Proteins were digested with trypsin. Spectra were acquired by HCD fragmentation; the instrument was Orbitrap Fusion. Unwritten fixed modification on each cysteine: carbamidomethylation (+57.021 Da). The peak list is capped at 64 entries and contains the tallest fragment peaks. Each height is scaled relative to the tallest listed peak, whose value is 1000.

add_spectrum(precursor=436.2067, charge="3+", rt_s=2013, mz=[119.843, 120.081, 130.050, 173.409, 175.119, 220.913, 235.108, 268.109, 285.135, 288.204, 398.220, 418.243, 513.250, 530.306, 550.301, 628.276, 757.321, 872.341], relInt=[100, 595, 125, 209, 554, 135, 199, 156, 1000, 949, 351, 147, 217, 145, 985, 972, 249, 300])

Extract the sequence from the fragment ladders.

The neutral mass calculated from the precursor m/z 436.2067 and charge 3+ is 1305.598 Da.

The y series goes from the C-terminus, and its starting value is water plus a proton (19.018):
y1 175.119: +156.101 = R
y2 288.204: +113.085 = L/I
y4 550.301: +262.097 = possibly D + F, or M + M (order not shown)
Step from the final y ion to the whole peptide (MH+): 756.30 = a gap of unknown composition

b ladder (N-terminus first), start = proton (1.007):
b2 285.135: +284.128 = possibly F + H (order not shown)
b3 398.220: +113.085 = L/I
b4 513.250: +115.030 = D
b5 628.276: +115.026 = D
b6 757.321: +129.045 = E
b7 872.341: +115.020 = D
From the final b ion to the full peptide (MH+, water subtracted): 416.25 = a gap of unknown composition

From b 872.341, y 288.204 and the neutral mass: 147.07 = F

Combined: <284.128>LDDEDFLR. These steps give only the mass of each gap. Mass does not tell L from I, so L stands for either.

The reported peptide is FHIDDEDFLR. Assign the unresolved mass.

FH accounts for the 284.128 gap (calc. 284.127).
The peptide's calculated mass is 1305.599 Da.

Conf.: secure
Ion assignments:
y1: 175.119
y2: 288.204
y4: 550.301
b2: 285.135
b3: 398.220
b4: 513.250
b5: 628.276
b6: 757.321
b7: 872.341
y3-NH3: 418.243
immonium F: 120.081